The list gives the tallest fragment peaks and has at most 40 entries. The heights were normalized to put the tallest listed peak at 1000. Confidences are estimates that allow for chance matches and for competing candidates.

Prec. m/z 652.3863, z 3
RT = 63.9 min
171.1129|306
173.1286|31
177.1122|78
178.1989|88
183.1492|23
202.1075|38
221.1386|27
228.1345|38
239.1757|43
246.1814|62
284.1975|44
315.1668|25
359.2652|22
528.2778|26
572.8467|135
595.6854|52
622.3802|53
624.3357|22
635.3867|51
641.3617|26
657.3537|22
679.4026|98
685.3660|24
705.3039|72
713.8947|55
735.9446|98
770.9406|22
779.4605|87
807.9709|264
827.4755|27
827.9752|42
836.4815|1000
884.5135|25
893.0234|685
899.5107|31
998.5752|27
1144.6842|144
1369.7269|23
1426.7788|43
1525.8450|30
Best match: AVLGGSLNVPFRLGSGALVK, firm, 99%
Modified residues: none
Calculated mass: 1954.1364 Da
Precursor error: +0.4 ppm
Intensity explained: 81%
Bonds covered: 11 of 19
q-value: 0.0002
From protein: GST N-terminal domain-containing protein (LOC112280458, A0A2K1KUA5)
Residues: 89-108
Species: Physcomitrium patens
Neutral mass: 1954.137 Da
Order not shown by the fragments: A1-V2, P10-G16, V19-K20
Ion assignments: 246.1814 y2 | 359.2652 y3 | 1144.6842 y11 | 572.8467 y11^2 | 622.3802 y12^2 | 679.4026 y13^2 | 735.9446 y14^2 | 779.4605 y15^2 | 807.9709 y16^2 | 836.4815 y17^2 | 893.0234 y18^2 | 595.6854 y18^3 | 171.1129 b2 | 284.1975 b3 | 1525.8450 b16 | 770.9406 y15-NH3^2 | 827.4755 y17-H2O^2 | 827.9752 y17-NH3^2 | 884.5135 y18-NH3^2 | 228.1345 int(LN) | 315.1668 int(SLN)

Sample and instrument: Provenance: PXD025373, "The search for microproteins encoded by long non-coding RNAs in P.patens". organism=Physcomitrium patens. Conditions of this sample: material: gametophore; extract: endogenous peptides. No protease step here; the peptides were measured undigested. The mass spectrometer used was Q Exactive HF, with HCD as the fragmentation method.